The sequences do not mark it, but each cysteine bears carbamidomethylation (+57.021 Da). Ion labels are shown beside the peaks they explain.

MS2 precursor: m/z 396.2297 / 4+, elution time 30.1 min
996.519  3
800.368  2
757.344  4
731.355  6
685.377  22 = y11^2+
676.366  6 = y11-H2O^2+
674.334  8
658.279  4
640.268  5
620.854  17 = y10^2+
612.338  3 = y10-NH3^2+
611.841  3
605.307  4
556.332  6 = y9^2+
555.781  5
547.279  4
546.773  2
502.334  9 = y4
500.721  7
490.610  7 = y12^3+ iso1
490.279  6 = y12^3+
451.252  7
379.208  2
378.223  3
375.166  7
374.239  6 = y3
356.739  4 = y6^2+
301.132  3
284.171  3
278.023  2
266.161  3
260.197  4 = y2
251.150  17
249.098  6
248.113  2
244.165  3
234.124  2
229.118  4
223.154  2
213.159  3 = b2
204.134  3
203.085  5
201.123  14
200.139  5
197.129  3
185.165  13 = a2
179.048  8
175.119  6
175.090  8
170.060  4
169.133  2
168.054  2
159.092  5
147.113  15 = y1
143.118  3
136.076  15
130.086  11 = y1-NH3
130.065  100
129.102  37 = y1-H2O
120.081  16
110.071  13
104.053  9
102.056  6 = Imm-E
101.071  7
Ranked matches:
* IVEEERNPLKNIK 99%
Share of listed intensity explained: 34%; Bond coverage: 9 of 12; Species: Homo sapiens; Neutral mass: 1580.890 Da; Order taken from the database: E5-N7, P8-L9

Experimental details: Source organism: Homo sapiens. Experimental condition: material: ejaculated spermatozoa. Enzyme used for proteolysis: trypsin. Fragmentation technique: HCD.